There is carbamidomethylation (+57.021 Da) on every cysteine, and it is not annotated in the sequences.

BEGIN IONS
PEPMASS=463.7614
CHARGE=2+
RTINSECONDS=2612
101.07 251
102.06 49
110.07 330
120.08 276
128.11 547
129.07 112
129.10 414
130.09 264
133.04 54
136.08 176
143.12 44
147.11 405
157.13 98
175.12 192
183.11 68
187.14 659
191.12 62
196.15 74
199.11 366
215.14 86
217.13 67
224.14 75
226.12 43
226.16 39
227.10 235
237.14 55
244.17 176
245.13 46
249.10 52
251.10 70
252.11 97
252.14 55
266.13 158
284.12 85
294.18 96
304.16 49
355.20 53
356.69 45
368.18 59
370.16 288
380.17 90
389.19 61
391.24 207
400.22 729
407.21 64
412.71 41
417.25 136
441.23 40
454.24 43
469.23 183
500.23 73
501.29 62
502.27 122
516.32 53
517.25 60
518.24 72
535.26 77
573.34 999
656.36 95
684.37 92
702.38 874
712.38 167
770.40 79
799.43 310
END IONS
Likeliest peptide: TITMHVPK, 0.90
Calculated monoisotopic mass: 925.5055 Da | Precursor mass error: +2.9 ppm | Matched intensity: 23% | Bond coverage: 3 of 7 | Measured neutral mass: 925.508 Da | Order not fixed by the main ion series: T1-I2, T3-V6
Fragment ions: 147.11: y(1) | 244.17: y(2) | 712.38: y(6) | 356.69: y(6)(2+) | 215.14: b(2) | 129.10: y(1)-H2O | 130.09: y(1)-NH3 | 226.16: y(2)-H2O | 187.14: a(2) | 110.07: imm H

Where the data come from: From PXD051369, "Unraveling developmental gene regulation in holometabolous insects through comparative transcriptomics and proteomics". The origin of the sample is Bombyx mori. Recorded for this sample: material: whole animal; time: pupa, day 3 post-pupation; stage: pupa. The proteins were cleaved with trypsin. Acquired on Orbitrap Exploris 480 with HCD.